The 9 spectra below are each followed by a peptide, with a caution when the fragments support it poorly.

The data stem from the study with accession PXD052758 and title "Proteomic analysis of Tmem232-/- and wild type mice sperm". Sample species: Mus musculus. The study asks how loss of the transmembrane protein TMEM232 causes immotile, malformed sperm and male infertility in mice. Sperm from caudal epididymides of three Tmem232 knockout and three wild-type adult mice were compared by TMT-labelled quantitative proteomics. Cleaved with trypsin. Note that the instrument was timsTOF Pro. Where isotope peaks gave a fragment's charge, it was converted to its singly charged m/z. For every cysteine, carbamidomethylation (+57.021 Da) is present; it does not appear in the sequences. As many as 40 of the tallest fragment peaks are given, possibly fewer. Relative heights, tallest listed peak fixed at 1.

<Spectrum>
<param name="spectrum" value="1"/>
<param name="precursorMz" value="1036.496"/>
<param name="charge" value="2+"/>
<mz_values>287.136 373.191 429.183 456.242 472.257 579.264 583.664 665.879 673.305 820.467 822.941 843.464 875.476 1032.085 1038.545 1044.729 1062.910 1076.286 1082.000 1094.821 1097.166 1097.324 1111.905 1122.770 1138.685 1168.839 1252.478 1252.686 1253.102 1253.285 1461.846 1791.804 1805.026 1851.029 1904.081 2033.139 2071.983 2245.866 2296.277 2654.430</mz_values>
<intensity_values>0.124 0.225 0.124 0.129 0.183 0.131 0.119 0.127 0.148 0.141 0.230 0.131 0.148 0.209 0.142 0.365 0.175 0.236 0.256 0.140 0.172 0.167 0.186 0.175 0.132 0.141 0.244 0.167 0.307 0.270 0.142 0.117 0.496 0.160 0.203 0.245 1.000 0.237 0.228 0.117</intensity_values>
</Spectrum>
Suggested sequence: APMEFGYVGIDSILEQM[+15.9949]R
Estimated confidence: tentative, 60%
What each peak is: 579.26 is y4; 429.18 is b4; 2071.98 is p

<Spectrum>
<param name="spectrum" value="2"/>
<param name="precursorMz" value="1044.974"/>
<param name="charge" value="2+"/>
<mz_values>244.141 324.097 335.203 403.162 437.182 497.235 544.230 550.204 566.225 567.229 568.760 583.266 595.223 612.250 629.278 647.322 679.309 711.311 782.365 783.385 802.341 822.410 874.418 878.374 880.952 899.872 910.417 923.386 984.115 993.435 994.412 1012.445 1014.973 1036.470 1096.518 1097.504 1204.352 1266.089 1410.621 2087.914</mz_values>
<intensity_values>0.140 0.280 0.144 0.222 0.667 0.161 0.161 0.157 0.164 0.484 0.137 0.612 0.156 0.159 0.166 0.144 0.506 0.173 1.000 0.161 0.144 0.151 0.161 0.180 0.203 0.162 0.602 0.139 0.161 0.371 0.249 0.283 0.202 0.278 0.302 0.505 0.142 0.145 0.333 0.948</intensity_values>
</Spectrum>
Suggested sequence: CYLELDQAWQAQSYGEK
Estimated confidence: firm, 99%
Theoretical neutral mass: 2087.9259 Da
Share of listed intensity explained: 46%
Taxon: Mus musculus
Order taken from the database: C1-Y2, D6-A8, A11-Q12, S13-K17
What each peak is: 583.27 is y5; 782.37 is y7; 910.42 is y8; 1096.52 is y9; 1410.62 is y12; 324.10 is b2; 437.18 is b3; 566.23 is b4; 679.31 is b5; 993.44 is b8; 874.42 is y15-H2O 2+; 1036.47 is p-NH3 2+

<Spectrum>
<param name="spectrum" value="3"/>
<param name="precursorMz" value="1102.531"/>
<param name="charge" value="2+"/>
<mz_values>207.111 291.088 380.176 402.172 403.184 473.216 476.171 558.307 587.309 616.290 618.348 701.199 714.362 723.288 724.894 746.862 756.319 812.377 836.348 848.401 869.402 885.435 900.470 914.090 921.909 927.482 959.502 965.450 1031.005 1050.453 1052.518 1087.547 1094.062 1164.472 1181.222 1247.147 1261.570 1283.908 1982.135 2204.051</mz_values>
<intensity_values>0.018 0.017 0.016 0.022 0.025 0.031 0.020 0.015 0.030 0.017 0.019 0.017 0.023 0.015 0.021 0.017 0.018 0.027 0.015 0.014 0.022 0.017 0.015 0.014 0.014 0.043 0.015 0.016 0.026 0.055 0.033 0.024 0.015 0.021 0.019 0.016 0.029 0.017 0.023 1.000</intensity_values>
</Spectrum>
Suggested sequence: CQLALQNVLNDSDDGDVSLK
Estimated confidence: good, 90%
Theoretical neutral mass: 2203.0427 Da
Share of listed intensity explained: 65%
Taxon: Mus musculus
Order taken from the database: C1-A4, L5-Q6, N7-V8, L9-N10, D11-S12, G15-K20
What each peak is: 618.35 is y6; 848.40 is y8; 1050.45 is y10; 473.22 is b4; 714.36 is b6; 927.48 is b8; 2204.05 is p

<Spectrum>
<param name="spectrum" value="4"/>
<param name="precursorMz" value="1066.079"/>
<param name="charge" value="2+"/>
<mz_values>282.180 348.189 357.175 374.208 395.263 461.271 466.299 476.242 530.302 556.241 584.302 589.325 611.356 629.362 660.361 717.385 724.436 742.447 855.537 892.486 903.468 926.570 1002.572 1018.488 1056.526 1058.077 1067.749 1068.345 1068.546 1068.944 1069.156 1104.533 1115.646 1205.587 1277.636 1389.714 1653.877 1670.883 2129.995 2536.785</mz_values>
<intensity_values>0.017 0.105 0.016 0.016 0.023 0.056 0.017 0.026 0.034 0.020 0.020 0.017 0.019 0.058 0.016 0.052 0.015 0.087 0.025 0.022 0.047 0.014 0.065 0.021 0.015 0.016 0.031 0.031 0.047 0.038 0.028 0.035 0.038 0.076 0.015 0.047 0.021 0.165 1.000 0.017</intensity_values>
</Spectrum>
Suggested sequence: SIFLPAILATSNWGALNQSK
Estimated confidence: firm, 99%
Theoretical neutral mass: 2130.1473 Da
Share of listed intensity explained: 40%
Taxon: Mus musculus
Order taken from the database: S1-F3, P5-A6, S11-N12, N17-K20
What each peak is: 476.24 is y4; 589.33 is y5; 660.36 is y6; 717.39 is y7; 903.47 is y8; 1104.53 is y10; 1205.59 is y11; 1389.71 is y13; 1670.88 is y16; 892.49 is y17 2+; 348.19 is b3; 461.27 is b4; 629.36 is b6; 742.45 is b7; 855.54 is b8; 926.57 is b9; 1653.88 is y16-NH3; 611.36 is b6-H2O; 724.44 is b7-H2O; 282.18 is LPA internal; 395.26 is LPAI internal; 466.30 is PAILA internal

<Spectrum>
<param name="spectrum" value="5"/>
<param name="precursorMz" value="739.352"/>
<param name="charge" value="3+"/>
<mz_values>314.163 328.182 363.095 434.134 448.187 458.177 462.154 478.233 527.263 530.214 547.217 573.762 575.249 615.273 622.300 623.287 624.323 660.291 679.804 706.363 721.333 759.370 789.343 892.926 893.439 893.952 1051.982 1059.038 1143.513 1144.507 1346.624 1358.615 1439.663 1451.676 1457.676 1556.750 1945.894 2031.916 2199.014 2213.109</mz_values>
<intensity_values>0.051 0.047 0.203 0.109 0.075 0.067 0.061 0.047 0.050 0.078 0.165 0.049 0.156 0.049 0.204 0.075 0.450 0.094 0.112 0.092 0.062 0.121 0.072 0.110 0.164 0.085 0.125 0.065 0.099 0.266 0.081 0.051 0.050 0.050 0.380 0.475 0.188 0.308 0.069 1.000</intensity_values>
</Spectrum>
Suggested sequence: LASCDIVVDVGGEYNPQSHR
Estimated confidence: firm, 99%
Theoretical neutral mass: 2215.0328 Da
Share of listed intensity explained: 55%
Taxon: Mus musculus
Order taken from the database: S3-C4, G11-N15, Q17-R20
What each peak is: 527.26 is y4; 624.32 is y5; 1144.51 is y10; 622.30 is y11 2+; 1358.62 is y12; 679.80 is y12 2+; 1457.68 is y13; 1556.75 is y14; 892.93 is y16 2+; 2031.92 is y18; 1051.98 is y19 2+; 547.22 is b5; 660.29 is b6; 759.37 is b7; 721.33 is y6-NH3; 1439.66 is y13-H2O; 363.10 is SCD internal; 434.13 is ASCD internal

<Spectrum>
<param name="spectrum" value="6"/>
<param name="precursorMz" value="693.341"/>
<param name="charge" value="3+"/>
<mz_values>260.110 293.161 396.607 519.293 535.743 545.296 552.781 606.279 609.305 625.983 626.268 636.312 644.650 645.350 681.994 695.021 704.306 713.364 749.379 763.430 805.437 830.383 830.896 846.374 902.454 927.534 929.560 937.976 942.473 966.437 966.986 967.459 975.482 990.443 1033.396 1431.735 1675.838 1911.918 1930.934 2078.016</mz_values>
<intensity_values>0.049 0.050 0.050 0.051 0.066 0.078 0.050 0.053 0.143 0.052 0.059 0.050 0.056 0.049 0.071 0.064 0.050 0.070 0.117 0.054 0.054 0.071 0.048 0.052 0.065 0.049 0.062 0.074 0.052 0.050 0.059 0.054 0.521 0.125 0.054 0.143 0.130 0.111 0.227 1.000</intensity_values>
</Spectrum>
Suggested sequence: FGAQQDTIEIPEKDLMDK
Estimated confidence: good, 90%
Theoretical neutral mass: 2077.0038 Da
Share of listed intensity explained: 53%
Taxon: Mus musculus
Order taken from the database: G2-D6, T7-I8, P11-E12, K13-K18
What each peak is: 749.38 is y6; 975.48 is y8; 609.31 is y10 2+; 1431.74 is y12; 1930.93 is y17; 990.44 is b9; 2078.02 is p

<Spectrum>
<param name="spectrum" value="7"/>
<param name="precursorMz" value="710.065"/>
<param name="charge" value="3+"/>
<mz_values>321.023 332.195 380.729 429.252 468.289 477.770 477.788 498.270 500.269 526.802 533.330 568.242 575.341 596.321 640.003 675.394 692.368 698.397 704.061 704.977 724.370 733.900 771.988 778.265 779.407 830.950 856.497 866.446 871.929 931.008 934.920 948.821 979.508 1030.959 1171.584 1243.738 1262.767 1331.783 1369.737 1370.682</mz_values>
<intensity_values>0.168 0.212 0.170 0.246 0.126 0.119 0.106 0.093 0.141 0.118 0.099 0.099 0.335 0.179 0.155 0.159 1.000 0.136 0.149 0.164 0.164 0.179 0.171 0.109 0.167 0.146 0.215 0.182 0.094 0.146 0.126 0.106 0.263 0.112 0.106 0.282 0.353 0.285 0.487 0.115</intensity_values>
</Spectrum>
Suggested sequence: RIPTPPPPPPVLSSPPPPER
Estimated confidence: good, 90%
Theoretical neutral mass: 2127.1841 Da
Share of listed intensity explained: 53%
Taxon: Mus musculus
Order taken from the database: R1-T4, P9-V11, P17-R20
What each peak is: 498.27 is y4; 692.37 is y6; 779.41 is y7; 866.45 is y8; 979.51 is y9; 1369.74 is y13; 733.90 is y14 2+; 830.95 is y16 2+; 468.29 is b4; 856.50 is b8; 575.34 is b11 2+; 1262.77 is b12; 675.39 is b13 2+; 1331.78 is b13-H2O; 704.06 is p-H2O 3+

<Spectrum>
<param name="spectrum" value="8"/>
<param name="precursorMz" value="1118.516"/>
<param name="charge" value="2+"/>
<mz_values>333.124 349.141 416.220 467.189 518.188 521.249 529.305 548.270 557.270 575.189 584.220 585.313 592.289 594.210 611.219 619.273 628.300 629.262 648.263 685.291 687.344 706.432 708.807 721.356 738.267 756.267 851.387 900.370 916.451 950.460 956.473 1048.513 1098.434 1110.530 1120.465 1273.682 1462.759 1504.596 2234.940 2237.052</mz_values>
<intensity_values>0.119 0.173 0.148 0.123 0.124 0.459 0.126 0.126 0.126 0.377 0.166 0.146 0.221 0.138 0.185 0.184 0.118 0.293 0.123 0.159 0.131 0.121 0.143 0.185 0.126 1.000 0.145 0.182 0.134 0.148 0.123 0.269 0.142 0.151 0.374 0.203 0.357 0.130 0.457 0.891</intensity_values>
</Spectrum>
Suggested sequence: DCFSTYPLGFSQLQASQMR
Estimated confidence: good, 90%
Theoretical neutral mass: 2235.0089 Da
Share of listed intensity explained: 28%
Taxon: Mus musculus
Order taken from the database: D1-T5, P7-F10, S11-Q14, S16-R19
What each peak is: 521.25 is y4; 592.29 is y5; 1048.51 is y9; 1462.76 is y13; 611.22 is b5; 756.27 is b6-H2O

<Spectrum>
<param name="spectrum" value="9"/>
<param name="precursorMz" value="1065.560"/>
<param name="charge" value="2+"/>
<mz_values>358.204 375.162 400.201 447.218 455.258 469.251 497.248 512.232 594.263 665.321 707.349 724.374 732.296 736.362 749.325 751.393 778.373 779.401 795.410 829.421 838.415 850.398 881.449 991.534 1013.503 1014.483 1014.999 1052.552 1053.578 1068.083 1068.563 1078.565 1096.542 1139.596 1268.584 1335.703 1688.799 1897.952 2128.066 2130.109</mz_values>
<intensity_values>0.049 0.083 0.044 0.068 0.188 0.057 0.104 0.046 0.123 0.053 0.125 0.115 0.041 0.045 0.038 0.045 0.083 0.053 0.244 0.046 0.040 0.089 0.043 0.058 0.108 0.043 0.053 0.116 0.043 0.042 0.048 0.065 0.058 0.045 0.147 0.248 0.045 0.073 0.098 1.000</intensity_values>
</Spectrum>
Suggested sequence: GPGWVNLAPVSPGQLMAPGPGK
Estimated confidence: good, 90%
Theoretical neutral mass: 2129.1092 Da
Share of listed intensity explained: 62%
Taxon: Mus musculus
Order taken from the database: G1-V5, N6-L7, P9-V10, P12-A17, G19-K22
What each peak is: 358.20 is y4; 455.26 is y5; 1052.55 is y11; 1335.70 is y14; 497.25 is b5; 724.37 is b7; 795.41 is b8; 991.53 is b10; 1078.57 is b11; 881.45 is y9-NH3; 594.26 is b6-NH3; 707.35 is b7-NH3; 469.25 is a5; 2130.11 is p